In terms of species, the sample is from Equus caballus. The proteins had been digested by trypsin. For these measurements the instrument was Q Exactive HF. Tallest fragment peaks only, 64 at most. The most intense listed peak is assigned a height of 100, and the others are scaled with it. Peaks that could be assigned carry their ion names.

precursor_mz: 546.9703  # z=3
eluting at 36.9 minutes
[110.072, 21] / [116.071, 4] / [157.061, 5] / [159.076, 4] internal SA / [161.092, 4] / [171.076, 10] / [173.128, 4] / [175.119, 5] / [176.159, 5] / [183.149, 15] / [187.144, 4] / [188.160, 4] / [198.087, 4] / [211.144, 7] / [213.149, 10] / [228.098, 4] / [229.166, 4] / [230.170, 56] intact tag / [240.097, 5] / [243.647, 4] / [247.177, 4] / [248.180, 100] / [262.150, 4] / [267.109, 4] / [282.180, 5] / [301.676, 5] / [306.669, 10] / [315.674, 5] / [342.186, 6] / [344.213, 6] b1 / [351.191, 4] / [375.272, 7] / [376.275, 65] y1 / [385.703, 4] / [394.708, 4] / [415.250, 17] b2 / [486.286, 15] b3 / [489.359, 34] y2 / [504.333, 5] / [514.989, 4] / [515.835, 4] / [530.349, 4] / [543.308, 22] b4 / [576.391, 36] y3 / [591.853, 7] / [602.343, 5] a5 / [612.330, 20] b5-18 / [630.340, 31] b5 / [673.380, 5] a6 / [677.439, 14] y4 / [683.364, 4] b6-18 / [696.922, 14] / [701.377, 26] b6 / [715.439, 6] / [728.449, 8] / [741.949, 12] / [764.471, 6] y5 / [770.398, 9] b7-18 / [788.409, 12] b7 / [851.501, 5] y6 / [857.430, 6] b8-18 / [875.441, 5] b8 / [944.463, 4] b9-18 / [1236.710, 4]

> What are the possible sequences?
(+229.16)-NAAGSASSSTSLK(+229.16) - very high

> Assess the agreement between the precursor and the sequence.
Theory gives m/z 546.9736; the error is then -6.1 ppm.

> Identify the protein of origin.
Titin (TTN, A0A5F5PKC5), residues 7241 to 7253.

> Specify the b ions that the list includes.
b1, b2, b3, b4, b5, b6, b7 and b8.